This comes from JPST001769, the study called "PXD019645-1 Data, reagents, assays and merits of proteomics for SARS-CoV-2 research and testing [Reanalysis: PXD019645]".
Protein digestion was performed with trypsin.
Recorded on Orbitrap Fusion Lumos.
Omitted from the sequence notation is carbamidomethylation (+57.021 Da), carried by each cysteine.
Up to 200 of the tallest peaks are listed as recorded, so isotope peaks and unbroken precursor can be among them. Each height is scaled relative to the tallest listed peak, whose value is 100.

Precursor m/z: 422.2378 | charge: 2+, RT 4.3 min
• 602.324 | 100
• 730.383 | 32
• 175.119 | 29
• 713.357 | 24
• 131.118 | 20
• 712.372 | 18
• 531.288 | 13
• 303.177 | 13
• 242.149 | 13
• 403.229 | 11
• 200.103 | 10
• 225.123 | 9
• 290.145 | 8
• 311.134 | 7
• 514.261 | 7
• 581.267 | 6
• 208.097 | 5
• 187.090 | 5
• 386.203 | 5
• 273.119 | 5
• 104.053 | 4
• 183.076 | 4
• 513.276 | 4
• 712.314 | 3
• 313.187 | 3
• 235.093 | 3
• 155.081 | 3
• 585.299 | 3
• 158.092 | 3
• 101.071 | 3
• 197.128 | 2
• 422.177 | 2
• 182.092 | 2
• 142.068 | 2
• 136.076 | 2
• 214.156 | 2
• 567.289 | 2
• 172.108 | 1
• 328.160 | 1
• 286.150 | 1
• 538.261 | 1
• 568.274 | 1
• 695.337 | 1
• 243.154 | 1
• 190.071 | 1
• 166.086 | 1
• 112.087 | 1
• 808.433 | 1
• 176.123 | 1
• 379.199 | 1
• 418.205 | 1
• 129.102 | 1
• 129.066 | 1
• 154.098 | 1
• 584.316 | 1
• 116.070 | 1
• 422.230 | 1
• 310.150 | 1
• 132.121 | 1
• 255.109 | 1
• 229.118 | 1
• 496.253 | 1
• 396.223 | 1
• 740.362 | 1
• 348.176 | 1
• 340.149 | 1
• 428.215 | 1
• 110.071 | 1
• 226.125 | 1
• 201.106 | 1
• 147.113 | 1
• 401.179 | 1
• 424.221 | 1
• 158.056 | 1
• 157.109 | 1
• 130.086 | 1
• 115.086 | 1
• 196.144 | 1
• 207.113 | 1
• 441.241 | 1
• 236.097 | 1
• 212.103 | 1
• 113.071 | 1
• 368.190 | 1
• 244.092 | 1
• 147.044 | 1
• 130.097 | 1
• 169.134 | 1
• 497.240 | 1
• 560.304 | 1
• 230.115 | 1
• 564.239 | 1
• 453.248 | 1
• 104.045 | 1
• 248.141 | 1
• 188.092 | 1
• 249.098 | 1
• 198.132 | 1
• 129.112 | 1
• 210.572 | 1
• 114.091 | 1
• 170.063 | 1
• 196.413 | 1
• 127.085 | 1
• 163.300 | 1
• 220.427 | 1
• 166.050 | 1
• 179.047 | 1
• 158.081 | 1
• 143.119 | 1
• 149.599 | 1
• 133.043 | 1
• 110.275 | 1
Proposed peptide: IQAQIDR (0.55); else LQAQLDR (0.40)
Leucine and isoleucine cannot be told apart here.
Fragment matches (top candidate): y1 175.119, y2 290.145, y3 403.229, y4 531.288, y5 602.324, y6 730.383, b2 242.149, b3 313.187, b4 441.241, y1-H2O 157.109, y1-NH3 158.092, y2-NH3 273.119, y3-NH3 386.203, y4-H2O 513.276, y4-NH3 514.261, y5-H2O 584.316, y5-NH3 585.299, y6-H2O 712.372, y6-NH3 713.357, b2-NH3 225.123, b4-NH3 424.221, a2 214.156, internal QA-CO 172.108, internal QA 200.103, internal ID 229.118, internal QAQ 328.160, internal AQID 428.215, immonium Q 101.071, immonium R-NH3 112.087, immonium R 129.112, y1 M+1 176.123, internal QA M+1 201.106, b2-NH3 M+1 226.125, b2 M+1 243.154